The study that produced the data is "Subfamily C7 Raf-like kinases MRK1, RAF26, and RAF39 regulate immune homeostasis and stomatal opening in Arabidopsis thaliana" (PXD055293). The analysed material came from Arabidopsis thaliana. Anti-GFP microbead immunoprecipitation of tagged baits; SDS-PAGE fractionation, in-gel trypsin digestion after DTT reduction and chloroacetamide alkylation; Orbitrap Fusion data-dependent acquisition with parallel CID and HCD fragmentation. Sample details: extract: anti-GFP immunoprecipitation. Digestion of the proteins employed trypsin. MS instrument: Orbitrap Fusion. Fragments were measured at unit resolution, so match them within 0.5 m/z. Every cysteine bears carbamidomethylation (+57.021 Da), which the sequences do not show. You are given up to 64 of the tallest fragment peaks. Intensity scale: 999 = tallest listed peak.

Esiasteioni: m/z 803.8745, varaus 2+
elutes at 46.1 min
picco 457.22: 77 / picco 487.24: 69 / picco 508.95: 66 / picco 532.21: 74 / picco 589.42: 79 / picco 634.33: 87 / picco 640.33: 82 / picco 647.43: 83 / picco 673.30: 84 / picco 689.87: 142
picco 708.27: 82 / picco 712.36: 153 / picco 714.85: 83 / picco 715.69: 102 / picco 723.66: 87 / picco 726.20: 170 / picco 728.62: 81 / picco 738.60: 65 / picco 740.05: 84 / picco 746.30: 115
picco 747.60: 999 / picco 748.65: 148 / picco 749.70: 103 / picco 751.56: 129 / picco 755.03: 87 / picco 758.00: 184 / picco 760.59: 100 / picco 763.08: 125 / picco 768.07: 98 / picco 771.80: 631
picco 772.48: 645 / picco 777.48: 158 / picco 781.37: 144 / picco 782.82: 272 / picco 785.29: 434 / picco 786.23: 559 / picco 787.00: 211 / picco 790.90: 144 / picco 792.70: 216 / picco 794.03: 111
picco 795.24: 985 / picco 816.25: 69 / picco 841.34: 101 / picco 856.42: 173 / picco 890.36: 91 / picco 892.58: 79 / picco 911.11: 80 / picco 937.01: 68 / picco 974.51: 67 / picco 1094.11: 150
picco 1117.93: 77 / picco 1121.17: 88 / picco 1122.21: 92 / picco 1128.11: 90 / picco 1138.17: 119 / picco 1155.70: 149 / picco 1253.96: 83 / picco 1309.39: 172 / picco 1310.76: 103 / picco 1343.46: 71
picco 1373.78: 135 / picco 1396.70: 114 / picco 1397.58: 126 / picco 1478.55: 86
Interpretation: IPSGMFNNM[+15.9949]FAFSK
Conf.: 0.80
Could also be: IPSGM[+15.9949]FNNMFAFSK [0.20]
Localization is not certain.
Measured neutral mass: 1605.734 Da
Fragment annotation under the best match:
| m/z | ion |
|---|---|
| 746.30 | y6 |
| 974.51 | y8 |
| 1396.70 | y12 |
| 1155.70 | b10 |
| 1373.78 | b12 |
| 738.60 | y13-H2O(2+) |
| 747.60 | b7 or y13(2+) |
| 795.24 | prec-H2O(2+) |